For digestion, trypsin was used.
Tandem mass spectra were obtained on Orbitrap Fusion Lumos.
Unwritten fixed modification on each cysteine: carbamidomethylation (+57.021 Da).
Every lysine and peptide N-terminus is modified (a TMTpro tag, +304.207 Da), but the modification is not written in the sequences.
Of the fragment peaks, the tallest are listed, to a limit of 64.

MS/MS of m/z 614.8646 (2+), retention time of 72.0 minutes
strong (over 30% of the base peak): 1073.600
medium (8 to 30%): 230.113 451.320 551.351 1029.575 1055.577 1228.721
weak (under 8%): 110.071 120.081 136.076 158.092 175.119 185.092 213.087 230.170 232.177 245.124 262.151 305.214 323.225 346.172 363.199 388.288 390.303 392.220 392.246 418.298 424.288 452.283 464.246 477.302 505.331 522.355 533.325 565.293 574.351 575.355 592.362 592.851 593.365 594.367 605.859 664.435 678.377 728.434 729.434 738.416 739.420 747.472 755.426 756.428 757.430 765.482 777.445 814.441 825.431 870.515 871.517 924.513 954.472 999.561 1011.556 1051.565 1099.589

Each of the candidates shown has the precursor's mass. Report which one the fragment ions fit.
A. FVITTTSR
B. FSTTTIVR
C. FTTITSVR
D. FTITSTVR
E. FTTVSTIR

(A)
Matching the b and y ions to the spectrum gives 11 for A, 3 for B, 4 for C, 3 for D and 4 for E.

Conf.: 99%
Interpreted peaks:
1228.721	p
551.351	b(2)
175.119	y(1)
305.214	intact tag
452.283	b(1)
664.435	b(3)
777.445	y(7)
765.482	b(4)
245.124	y(2)-NH3
678.377	y(6)
158.092	y(1)-NH3
262.151	y(2)
565.293	y(5)
120.081	F immonium
424.288	a(1)
605.859	p-H2O²⁺
464.246	y(4)
346.172	y(3)-NH3
747.472	b(4)-H2O
363.199	y(3)